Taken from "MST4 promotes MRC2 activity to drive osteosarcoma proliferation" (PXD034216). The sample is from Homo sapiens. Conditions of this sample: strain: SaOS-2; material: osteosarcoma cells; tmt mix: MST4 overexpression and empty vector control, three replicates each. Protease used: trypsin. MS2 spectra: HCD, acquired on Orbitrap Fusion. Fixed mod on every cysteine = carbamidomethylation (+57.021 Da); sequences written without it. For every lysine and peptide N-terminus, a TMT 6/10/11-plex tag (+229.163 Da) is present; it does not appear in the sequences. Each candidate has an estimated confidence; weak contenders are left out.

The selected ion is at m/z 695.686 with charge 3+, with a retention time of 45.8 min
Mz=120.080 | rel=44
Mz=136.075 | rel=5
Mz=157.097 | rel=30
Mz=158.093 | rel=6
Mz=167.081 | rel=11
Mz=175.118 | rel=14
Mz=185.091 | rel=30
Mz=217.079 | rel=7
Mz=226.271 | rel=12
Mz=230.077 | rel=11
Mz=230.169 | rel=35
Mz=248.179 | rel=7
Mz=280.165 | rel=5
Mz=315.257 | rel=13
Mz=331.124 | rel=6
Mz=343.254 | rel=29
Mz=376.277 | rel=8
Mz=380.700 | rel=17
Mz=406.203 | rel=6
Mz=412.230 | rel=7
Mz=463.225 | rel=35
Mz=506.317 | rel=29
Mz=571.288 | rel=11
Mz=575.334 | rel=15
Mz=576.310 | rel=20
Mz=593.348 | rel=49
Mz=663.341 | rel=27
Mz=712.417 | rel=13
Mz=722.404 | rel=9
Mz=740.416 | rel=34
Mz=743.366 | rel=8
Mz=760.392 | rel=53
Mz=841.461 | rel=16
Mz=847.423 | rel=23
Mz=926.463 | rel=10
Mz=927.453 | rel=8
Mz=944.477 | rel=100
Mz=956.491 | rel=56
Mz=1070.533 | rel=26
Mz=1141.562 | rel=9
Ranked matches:
  IYSFTDNAPSPSIGGSSR - 99%
PTMs: only the fixed ones
Share of listed intensity explained: 94%
Cleavages seen: 15 of 17
From protein: Zinc finger protein 609 (ZNF609, O15014)
Organism: Homo sapiens
Observed mass: 2084.036 Da
Peak identities: 120.080 -> F immonium; 136.075 -> Y immonium; 157.097 -> int PS-CO; 158.093 -> y1-NH3; 167.081 -> int PS-H2O; 175.118 -> y1; 185.091 -> int PS; 217.079 -> int TD; 230.077 -> int DN; 230.169 -> tag ion; 315.257 -> a1; 331.124 -> int TDN; 343.254 -> b1; 380.700 -> y8^2; 406.203 -> y4; 463.225 -> y5; 506.317 -> b2; 575.334 -> b3-H2O; 576.310 -> y6; 593.348 -> b3; 663.341 -> y7; 712.417 -> a4; 722.404 -> b4-H2O; 740.416 -> b4; 743.366 -> y8-NH3; 760.392 -> y8; 841.461 -> b5; 847.423 -> y9; 926.463 -> y10-H2O; 927.453 -> y10-NH3; 944.477 -> y10; 956.491 -> b6; 1070.533 -> b7; 1141.562 -> b8